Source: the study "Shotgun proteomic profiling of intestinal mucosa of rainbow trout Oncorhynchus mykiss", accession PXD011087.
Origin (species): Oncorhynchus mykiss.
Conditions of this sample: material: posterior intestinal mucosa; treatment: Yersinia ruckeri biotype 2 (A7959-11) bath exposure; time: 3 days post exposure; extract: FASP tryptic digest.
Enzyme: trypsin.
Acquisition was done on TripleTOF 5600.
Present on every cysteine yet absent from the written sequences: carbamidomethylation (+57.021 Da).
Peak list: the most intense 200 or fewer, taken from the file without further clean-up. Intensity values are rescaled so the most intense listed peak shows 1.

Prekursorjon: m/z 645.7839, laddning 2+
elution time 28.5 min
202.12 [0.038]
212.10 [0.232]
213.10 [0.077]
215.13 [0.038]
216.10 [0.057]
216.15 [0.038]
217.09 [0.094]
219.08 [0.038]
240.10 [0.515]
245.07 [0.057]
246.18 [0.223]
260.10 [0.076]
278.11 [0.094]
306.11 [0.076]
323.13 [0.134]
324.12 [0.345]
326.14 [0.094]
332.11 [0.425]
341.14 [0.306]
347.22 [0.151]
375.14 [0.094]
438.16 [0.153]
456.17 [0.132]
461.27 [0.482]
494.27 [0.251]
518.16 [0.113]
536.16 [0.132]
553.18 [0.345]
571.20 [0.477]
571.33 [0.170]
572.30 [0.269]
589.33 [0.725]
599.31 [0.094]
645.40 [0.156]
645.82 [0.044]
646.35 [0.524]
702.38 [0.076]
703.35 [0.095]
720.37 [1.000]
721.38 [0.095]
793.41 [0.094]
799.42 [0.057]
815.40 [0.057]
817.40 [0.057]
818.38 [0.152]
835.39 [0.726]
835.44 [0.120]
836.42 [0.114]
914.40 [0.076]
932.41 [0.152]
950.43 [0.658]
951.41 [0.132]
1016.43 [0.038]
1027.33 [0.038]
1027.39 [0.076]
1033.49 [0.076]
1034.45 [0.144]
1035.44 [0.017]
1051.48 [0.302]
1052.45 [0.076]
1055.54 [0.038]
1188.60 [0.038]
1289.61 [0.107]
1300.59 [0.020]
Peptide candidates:
  (pyro)-QQTDDMQNTVK (high, 99%)
Mods: cyclisation to pyroglutamate on the N-terminus
Elemental formula: C51H83N15O22S
Calculated mass: 1289.5558 Da
Mass error: -2.0 ppm
Cleavages seen: 8 of 10
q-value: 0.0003
Measured neutral mass: 1289.553 Da
Marked peaks:
a2	212.10
internal NT	216.10
b2	240.10
y2	246.18
internal MQ	260.10
b3-H2O	323.13
b3-NH3	324.12
internal TDD	332.11
b3	341.14
y3	347.22
b4-H2O	438.16
b4	456.17
y4	461.27
b5-H2O	553.18
b5	571.20
y5-H2O	571.33
y5-NH3	572.30
y5	589.33
y6-NH3	703.35
y6	720.37
y7-H2O	817.40
y7-NH3	818.38
y7	835.39
y8-H2O	932.41
y8	950.43
b9-H2O	1027.39
y9-NH3	1034.45
y9-NH3+i	1035.44
y9	1051.48